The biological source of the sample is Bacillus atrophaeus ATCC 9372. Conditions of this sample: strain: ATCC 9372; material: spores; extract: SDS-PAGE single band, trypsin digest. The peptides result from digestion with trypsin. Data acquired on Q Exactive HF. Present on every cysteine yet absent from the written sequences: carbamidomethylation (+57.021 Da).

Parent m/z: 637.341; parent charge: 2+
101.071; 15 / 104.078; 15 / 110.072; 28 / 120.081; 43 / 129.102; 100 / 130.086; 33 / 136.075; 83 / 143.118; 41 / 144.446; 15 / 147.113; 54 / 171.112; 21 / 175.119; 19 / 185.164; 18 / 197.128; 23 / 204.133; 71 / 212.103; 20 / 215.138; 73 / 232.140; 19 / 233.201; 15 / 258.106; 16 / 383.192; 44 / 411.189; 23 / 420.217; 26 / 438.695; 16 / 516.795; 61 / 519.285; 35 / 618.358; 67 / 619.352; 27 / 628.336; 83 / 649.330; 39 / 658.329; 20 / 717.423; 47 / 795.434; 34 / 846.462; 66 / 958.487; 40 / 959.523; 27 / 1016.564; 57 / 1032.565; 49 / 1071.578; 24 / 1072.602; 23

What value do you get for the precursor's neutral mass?
Take the m/z, subtract 1.00728, multiply what remains by 2, and you get 1272.667 Da.

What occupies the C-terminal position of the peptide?
Arginine, symbol R.

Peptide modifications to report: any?
None to report.

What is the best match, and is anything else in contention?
{"QEGIEVVVSTGR": "99%"}

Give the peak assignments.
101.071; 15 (a1) / 104.078; 15 (n/a) / 110.072; 28 (n/a) / 120.081; 43 (n/a) / 129.102; 100 (n/a) / 130.086; 33 (n/a) / 136.075; 83 (n/a) / 143.118; 41 (n/a) / 144.446; 15 (n/a) / 147.113; 54 (n/a) / 171.112; 21 (n/a) / 175.119; 19 (y1) / 185.164; 18 (n/a) / 197.128; 23 (n/a) / 204.133; 71 (n/a) / 212.103; 20 (n/a) / 215.138; 73 (n/a) / 232.140; 19 (y2) / 233.201; 15 (n/a) / 258.106; 16 (b2) / 383.192; 44 (n/a) / 411.189; 23 (b4-17) / 420.217; 26 (y4) / 438.695; 16 (n/a) / 516.795; 61 (n/a) / 519.285; 35 (y5) / 618.358; 67 (y6) / 619.352; 27 (n/a) / 628.336; 83 (parent-18^2) / 649.330; 39 (n/a) / 658.329; 20 (n/a) / 717.423; 47 (y7) / 795.434; 34 (n/a) / 846.462; 66 (y8) / 958.487; 40 (n/a) / 959.523; 27 (n/a) / 1016.564; 57 (y10) / 1032.565; 49 (n/a) / 1071.578; 24 (n/a) / 1072.602; 23 (n/a)

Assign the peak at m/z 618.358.
The signal at m/z 618.358 is annotated y6: the last 6 residues (VVSTGR), charge 1+.

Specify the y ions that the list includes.
y1, y2, y4, y5, y6, y7, y8 and y10.

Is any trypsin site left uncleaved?
Count: 0.

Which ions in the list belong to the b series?
b2.